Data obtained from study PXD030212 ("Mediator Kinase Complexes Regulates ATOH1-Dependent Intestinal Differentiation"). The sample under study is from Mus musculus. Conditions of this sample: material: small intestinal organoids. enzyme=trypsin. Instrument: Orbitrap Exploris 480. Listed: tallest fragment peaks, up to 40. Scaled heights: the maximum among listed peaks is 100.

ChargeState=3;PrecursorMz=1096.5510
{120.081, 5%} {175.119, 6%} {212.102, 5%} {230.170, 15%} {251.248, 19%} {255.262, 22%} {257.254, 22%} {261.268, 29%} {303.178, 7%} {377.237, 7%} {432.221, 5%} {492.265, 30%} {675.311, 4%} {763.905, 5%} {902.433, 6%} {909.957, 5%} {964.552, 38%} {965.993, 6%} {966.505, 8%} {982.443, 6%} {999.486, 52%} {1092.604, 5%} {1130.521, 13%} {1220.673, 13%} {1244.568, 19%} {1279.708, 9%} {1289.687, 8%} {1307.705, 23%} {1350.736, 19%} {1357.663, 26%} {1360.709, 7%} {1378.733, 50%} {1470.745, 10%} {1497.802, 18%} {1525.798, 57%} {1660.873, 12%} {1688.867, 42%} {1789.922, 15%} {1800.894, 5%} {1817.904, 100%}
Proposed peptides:
- [TMT6plex]-FN[Deamidated]K[TMT6plex]DQQSAFYEILNMPNLNEEQR - 99%
Mass error: -0.7 ppm; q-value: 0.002; Protein: Immunoglobulin G-binding protein A (spa, P38507); Location: 100-122; Organism: Staphylococcus aureus; Measured neutral mass: 3286.631 Da
Interpreted peaks: 1817.90 (b11) | 1525.80 (b9) | 999.49 (y8) | 1378.73 (b8) | 1688.87 (b10) | 964.55 (b4) | 492.27 (b2) | 1357.66 (y11) | 1307.71 (b7) | 1350.74 (a8) | 1244.57 (y10) | 1497.80 (a9) | 230.17 (whole tag) | 1789.92 (a11) | 1220.67 (b6) | 1130.52 (y9) | 1660.87 (a10) | 1470.75 (y12) | 1279.71 (a7) | 1289.69 (b7-H2O) | 377.24 (b1) | 303.18 (y2) | 1360.71 (b8-H2O) | 902.43 (y7) | 175.12 (y1) | 982.44 (y8-NH3) | 965.99 (b12++) | 1800.89 (b11-NH3) | 1092.60 (b5) | 432.22 (y3) | 212.10 (internal-PN) | 120.08 (immonium F) | 675.31 (y5)